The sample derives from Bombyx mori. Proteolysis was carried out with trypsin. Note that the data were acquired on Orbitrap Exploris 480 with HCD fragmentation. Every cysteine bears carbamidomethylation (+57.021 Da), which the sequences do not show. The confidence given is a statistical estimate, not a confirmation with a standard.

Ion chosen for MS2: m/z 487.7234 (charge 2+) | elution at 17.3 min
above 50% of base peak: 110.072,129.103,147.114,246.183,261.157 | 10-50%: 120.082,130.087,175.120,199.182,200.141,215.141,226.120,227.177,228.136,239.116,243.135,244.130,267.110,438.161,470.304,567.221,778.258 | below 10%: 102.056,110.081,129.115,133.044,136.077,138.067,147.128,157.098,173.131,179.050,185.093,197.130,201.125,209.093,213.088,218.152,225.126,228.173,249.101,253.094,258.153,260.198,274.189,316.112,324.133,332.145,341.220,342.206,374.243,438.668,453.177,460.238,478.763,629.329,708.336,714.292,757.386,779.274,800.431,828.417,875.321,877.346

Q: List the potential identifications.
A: HEADNFNK (very high, 99%)

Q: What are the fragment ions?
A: 147.114 y1 +K; 261.157 y2 +N; 708.336 y6; 267.110 b2 +HE; 453.177 b4 +AD; 567.221 b5 +N; 714.292 b6 +F; 129.103 y1-H2O; 130.087 y1-NH3; 244.130 y2-NH3; 249.101 b2-H2O; 239.116 a2; 102.056 imm. E; 110.072 imm. H; 120.082 imm. F

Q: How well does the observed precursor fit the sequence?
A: Using the theoretical m/z of 487.7200, one obtains an error of +7.1 ppm.

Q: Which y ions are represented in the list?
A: y1, y2 and y6.

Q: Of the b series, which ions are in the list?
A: b2, b4, b5 and b6.